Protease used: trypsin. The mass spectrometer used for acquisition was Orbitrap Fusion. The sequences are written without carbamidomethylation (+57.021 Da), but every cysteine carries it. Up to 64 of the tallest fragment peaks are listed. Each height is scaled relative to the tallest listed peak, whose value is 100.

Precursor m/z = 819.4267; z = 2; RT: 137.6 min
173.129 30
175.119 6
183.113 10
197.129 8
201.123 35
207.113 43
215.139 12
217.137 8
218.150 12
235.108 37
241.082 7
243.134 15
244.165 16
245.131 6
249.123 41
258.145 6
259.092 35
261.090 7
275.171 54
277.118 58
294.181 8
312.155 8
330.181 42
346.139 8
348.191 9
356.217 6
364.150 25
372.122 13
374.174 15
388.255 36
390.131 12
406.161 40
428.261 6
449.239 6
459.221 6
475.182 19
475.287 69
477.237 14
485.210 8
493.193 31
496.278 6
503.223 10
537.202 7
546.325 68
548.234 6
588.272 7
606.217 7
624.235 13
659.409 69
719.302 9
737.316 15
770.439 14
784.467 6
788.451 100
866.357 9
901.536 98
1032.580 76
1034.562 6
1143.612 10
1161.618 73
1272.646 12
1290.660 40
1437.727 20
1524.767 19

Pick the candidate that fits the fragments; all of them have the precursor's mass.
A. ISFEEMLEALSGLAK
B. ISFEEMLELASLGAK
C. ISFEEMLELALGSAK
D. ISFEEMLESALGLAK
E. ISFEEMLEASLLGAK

Candidate B.

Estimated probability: 0.99
Fragment matches:
788.45  y8
901.54  y9
1032.58  y10
1161.62  y11
475.29  y5
659.41  y7
546.33  y6
277.12  int FE
275.17  y3
207.11  int SF-28
330.18  b3-18
249.12  int FE-28
406.16  int FEE
1290.66  y12
235.11  int SF
388.26  y4
201.12  b2
259.09  int EE
493.19  int SFEE
173.13  a2
364.15  int SFE
1437.73  y13
1524.77  y14
243.13  int LE
737.32  b6
374.17  int EML
770.44  y8-18
477.24  b4
372.12  int EEM-18
390.13  int EEM
218.15  y2
215.14  int LE-28
1272.65  y12-18
1143.61  y11-18
183.11  b2-18
719.30  b6-18
348.19  b3
217.14  int ML-28
346.14  int SFE-18
588.27  b5-18
241.08  int EE-18
261.09  int EM
537.20  int FEEM
356.22  int LEL
245.13  int ML
258.15  y3-17
449.24  a4
459.22  b4-18